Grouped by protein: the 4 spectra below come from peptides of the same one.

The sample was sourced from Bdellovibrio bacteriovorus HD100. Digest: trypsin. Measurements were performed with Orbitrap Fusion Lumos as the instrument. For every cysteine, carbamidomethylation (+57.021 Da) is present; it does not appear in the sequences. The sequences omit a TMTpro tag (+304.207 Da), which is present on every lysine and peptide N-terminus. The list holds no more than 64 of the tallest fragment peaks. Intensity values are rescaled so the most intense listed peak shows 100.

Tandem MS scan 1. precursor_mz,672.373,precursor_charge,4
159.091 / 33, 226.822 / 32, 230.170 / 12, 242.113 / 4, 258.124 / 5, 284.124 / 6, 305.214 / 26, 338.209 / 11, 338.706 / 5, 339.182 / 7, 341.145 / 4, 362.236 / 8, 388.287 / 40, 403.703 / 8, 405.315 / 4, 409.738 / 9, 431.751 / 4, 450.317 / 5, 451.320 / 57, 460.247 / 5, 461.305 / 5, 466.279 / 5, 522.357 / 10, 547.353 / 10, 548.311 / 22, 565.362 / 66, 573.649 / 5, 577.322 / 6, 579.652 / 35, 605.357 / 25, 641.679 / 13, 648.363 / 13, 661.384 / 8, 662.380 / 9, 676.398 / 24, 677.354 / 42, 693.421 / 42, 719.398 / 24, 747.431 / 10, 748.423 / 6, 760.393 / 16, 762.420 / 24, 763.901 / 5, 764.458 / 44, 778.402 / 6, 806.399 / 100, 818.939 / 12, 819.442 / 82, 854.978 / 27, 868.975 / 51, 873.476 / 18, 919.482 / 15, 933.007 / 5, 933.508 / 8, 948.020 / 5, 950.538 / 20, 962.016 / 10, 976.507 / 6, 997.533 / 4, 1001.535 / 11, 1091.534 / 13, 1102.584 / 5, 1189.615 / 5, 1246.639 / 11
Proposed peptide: GWEELGDKNVWAQNK
Certainty: near certain, 99%
Annotation: 451.320 y1 | 565.362 y2 | 693.421 y3 | 764.458 y4 | 950.538 y5 | 362.236 b1 | 548.311 b2 | 677.354 b3 | 806.399 b4 | 919.482 b5 | 976.507 b6 | 1091.534 b7 | 762.420 b8^2+ | 819.442 b9^2+ | 868.975 b10^2+ | 962.016 b11^2+ | 997.533 b12^2+ | 547.353 y2-H2O | 676.398 y3-NH3 | 747.431 y4-NH3 | 933.508 y5-NH3 | 778.402 a4 | 258.124 internal-WA | 605.357 internal-GDK | 662.380 internal-DKN | 719.398 internal-GDKN | 159.091 imm W | 305.214 whole tag

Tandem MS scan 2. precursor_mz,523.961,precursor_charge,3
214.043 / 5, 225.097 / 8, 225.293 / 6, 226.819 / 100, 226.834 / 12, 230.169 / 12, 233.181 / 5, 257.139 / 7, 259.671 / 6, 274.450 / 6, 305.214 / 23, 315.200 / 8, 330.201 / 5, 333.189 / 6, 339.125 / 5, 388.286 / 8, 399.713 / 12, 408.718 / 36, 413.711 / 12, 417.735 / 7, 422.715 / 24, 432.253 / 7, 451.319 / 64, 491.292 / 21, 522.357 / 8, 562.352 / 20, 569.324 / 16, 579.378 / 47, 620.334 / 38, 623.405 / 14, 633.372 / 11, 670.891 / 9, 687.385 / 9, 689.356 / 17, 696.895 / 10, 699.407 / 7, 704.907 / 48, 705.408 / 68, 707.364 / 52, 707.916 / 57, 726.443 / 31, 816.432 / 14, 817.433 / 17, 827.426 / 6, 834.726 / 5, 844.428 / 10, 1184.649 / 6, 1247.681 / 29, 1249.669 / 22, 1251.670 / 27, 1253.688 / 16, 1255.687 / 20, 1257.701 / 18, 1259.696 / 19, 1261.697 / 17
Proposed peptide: WESHFQK
Certainty: near certain, 99%
Annotation: 451.319 y1 | 579.378 y2 | 726.443 y3 | 432.253 y4^2+ | 491.292 b1 | 620.334 b2 | 707.364 b3 | 844.428 b4 | 422.715 b4^2+ | 562.352 y2-NH3 | 689.356 b3-H2O | 413.711 b4-H2O^2+ | 816.432 a4 | 305.214 whole tag

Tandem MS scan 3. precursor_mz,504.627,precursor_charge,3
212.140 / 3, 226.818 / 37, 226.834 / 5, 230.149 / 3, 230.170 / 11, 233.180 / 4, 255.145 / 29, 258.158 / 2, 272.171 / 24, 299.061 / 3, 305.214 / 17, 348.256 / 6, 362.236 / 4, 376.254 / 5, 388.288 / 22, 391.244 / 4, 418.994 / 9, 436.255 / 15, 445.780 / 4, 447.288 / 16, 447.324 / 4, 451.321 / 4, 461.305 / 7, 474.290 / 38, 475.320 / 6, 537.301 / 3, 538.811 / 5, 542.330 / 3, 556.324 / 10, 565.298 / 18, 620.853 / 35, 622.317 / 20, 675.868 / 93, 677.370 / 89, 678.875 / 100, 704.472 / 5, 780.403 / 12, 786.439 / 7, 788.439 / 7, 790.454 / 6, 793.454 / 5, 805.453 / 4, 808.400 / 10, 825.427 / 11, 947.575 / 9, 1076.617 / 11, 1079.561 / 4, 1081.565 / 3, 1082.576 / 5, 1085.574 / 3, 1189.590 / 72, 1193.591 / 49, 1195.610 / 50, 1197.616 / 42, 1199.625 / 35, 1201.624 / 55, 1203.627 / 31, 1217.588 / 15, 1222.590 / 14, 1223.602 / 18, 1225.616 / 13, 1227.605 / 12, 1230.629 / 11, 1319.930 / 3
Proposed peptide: MEGWKPR
Certainty: near certain, 99%
Annotation: 272.171 y2 | 704.472 y3 | 445.780 y4^2+ | 947.575 y5 | 474.290 y5^2+ | 1076.617 y6 | 538.811 y6^2+ | 436.255 b1 | 565.298 b2 | 622.317 b3 | 808.400 b4 | 620.853 b5^2+ | 255.145 y2-NH3 | 537.301 a2 | 780.403 a4 | 305.214 whole tag

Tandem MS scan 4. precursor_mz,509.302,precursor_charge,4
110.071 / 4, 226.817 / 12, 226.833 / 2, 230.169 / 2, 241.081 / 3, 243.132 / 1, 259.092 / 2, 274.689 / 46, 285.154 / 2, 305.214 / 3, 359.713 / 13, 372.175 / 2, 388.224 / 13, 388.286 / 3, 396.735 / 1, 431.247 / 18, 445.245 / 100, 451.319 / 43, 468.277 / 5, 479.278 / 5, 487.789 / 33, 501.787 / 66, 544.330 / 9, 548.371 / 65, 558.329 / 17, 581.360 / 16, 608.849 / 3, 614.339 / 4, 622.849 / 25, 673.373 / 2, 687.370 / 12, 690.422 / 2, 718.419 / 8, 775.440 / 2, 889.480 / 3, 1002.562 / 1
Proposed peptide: YLHGNLLEELPK
Certainty: near certain, 99%
Annotation: 451.319 y1 | 548.371 y2 | 274.689 y2^2+ | 468.277 b1 | 581.360 b2 | 718.419 b3 | 359.713 b3^2+ | 775.440 b4 | 388.224 b4^2+ | 889.480 b5 | 445.245 b5^2+ | 1002.562 b6 | 501.787 b6^2+ | 558.329 b7^2+ | 622.849 b8^2+ | 687.370 b9^2+ | 614.339 b8-NH3^2+ | 690.422 a3 | 241.081 internal-EE-H2O | 243.132 internal-LE | 259.092 internal-EE | 285.154 internal-GNL | 372.175 internal-LEE | 110.071 imm H | 305.214 whole tag

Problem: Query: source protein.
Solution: Putative transferase (Bd3156, Q6MIJ9).

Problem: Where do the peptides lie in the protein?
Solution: MEGWKPR (122-128), WESHFQK (136-142), YLHGNLLEELPK (273-284), GWEELGDKNVWAQNK (337-351).

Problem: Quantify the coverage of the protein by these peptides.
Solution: Of the 367 residues in the protein, the peptides cover 41, or 11%.